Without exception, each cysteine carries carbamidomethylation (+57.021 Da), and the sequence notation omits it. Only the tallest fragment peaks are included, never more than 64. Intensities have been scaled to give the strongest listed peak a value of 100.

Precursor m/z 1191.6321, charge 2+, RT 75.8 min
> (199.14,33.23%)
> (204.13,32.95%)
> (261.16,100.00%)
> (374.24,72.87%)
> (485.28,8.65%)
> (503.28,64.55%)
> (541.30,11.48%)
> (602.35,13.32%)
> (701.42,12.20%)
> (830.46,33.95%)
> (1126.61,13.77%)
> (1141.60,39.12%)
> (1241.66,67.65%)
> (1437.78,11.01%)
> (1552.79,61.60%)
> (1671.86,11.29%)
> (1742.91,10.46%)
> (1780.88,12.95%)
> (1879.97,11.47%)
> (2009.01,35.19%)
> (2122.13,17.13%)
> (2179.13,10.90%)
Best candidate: VVVNDLAGTTRDPVDEVVELGGK
Assignment confidence: almost certain
Formula: C102H172N28O37
Calculated mass: 2381.2438 Da
Precursor error: +2.4 ppm
Matched intensity: 98%
Cleavages seen: 13 of 22
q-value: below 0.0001
Protein match: GTPase Der (der, A0A4Y4BCM1)
Residues: 265-287
Precursor neutral mass: 2381.250 Da
Order not shown by the fragments: V3-L6, G8-R11, P13-V14, G22-K23
Peak assignments: 204.13 = y2+; 261.16 = y3+; 374.24 = y4+; 503.28 = y5+; 602.35 = y6+; 701.42 = y7+; 830.46 = y8+; 1141.60 = y11+; 1671.86 = y16+; 1742.91 = y17+; 199.14 = b2+; 1126.61 = b11+; 1241.66 = b12+; 1437.78 = b14+; 1552.79 = b15+; 1780.88 = b17+; 1879.97 = b18+; 2009.01 = b19+; 2122.13 = b20+; 2179.13 = b21+; 485.28 = y5-H2O+

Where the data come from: Source species: Microbacterium sp. Recorded for this sample: strain: HG3. Digestion protease: trypsin. The experiment used Q Exactive HF as its mass spectrometer.